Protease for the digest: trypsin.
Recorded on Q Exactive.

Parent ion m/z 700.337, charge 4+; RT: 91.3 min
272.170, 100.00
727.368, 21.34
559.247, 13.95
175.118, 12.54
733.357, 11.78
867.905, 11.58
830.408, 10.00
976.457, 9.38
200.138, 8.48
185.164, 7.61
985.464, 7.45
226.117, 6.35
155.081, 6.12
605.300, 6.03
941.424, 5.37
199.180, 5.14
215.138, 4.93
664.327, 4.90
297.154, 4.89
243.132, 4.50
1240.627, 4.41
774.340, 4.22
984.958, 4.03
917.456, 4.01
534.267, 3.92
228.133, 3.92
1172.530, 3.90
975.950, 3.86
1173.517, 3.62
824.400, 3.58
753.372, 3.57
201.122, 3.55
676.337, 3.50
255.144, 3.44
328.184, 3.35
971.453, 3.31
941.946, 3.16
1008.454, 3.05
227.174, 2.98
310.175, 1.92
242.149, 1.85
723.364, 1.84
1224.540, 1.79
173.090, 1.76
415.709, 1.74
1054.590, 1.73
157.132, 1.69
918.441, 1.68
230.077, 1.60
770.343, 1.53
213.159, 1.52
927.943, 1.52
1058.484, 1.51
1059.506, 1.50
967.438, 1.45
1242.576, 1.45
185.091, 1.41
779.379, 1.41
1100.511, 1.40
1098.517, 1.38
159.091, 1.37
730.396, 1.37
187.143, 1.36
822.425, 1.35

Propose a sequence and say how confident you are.
NLLDRDPPFTAHQNDFSPGAAFDPR
Match confidence: 0.99

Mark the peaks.
int. PG 155.081; int. TA 173.090; y1 175.118; int. SP 185.091; int. LL-CO 199.180; a2 200.138; int. PGA 226.117; int. LL 227.174; b2 228.133; int. ND 230.077; y2-NH3 255.144; y2 272.170; int. PGAA 297.154; y8^2 415.709; y4 534.267; int. PGAAFD 559.247; y5 605.300; y6 676.337; b6 727.368; y7 733.357; b13^2 753.372; y8 830.408; b15^2 867.905; b17-H2O^2 975.950; b17^2 984.958; b17^2 iso1 985.464; b11 1240.627

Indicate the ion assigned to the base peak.
The peak at m/z 272.170 comes from y2, that is, the last 2 residues (PR), charge 1+.

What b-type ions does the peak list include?
b2, b6, b11, b13, b15 and b17.